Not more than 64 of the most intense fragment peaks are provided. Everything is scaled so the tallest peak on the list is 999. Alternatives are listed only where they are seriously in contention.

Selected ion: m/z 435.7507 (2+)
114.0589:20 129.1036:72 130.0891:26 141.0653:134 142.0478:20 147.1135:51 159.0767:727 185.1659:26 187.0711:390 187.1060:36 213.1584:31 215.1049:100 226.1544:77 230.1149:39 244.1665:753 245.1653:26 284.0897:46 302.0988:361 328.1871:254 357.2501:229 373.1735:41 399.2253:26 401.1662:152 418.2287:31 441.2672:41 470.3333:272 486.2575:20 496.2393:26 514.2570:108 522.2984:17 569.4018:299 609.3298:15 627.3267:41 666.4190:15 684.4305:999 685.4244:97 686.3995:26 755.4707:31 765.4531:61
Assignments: 147.1135 = y1, 244.1665 = y2, 357.2501 = y3, 470.3333 = y4, 569.4018 = y5, 684.4305 = y6, 755.4707 = y7, 187.0711 = b2, 302.0988 = b3, 401.1662 = b4, 514.2570 = b5, 627.3267 = b6, 129.1036 = y1-18, 226.1544 = y2-18, 666.4190 = y6-18, 284.0897 = b3-18, 496.2393 = b5-18, 609.3298 = b6-18, 159.0767 = a2, 373.1735 = a4, 486.2575 = a5, 185.1659 = internal-VI-28, 187.1060 = internal-DV-28, 213.1584 = internal-VI, 215.1049 = internal-DV, 328.1871 = internal-DVI, 399.2253 = internal-ADVI
Sequences that fit:
#1 DADVIIPK [very high]
Precursor error: +1.2 ppm | Explained intensity: 91% | Bond coverage: 7 of 7 | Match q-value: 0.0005 | Measured neutral mass: 869.487 Da | Order not shown by the fragments: none

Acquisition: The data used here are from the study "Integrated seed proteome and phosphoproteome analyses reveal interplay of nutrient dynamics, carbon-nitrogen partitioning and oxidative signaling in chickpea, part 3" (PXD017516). The sample under study is from Cicer arietinum. The sample: material: seed; extract: TiO2 phosphopeptide enrichment. Peptides were produced with trypsin as the protease. Acquired on TripleTOF 6600.